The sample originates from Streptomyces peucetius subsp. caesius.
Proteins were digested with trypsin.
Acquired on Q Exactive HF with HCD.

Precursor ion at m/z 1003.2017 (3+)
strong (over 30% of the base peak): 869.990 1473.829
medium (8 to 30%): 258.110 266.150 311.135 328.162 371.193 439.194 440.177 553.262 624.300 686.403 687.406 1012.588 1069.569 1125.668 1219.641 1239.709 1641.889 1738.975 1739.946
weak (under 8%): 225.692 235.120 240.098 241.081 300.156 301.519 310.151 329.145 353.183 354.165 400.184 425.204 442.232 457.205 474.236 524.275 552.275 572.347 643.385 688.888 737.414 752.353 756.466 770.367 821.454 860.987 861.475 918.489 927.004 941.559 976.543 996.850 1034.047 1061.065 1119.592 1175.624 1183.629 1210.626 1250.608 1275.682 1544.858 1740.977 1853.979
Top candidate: QAQELAEVADVNPPAPHNIANALAAAALAR via the M+1 peak
Certainty: 90%
Intensity explained: 79%
Backbone bonds with an ion: 20 of 29
Measured neutral mass: 3006.583 Da (M+1 peak)
Residues whose order the peaks leave open: Q1-Q3, L5-A6, N21-A22, A25-R30
Fragment assignments: internal PH 235.120, internal PPA 266.150, internal AEV 300.156, b3-H2O 310.151, b3-NH3 311.135, b3 328.162, internal AQE 329.145, internal QEL-H2O 353.183, internal QEL 371.193, internal ADVN 400.184, b4-H2O 439.194, b4-NH3 440.177, b4 457.205, b5-H2O 552.275, b5-NH3 553.262, y6 572.347, b6-NH3 624.300, y7 643.385, y14++ 688.888, y15++ 737.414, b7-H2O 752.353, y8 756.466, b7 770.367, y17++ 821.454, y18-NH3++ 861.475, y18++ 869.990, y19-NH3++ 918.489, y19++ 927.004, y10 941.559, y20++ 976.543, parent-H2O+++ 996.850, y11 1012.588, y21++ 1034.047, y22-NH3++ 1061.065, y22++ 1069.569, y12 1125.668, y24++ 1183.629, y25-NH3++ 1210.626, y13 1239.709, b12-H2O 1250.608, y26++ 1275.682, y15 1473.829, y16 1544.858, y17 1641.889, y18 1738.975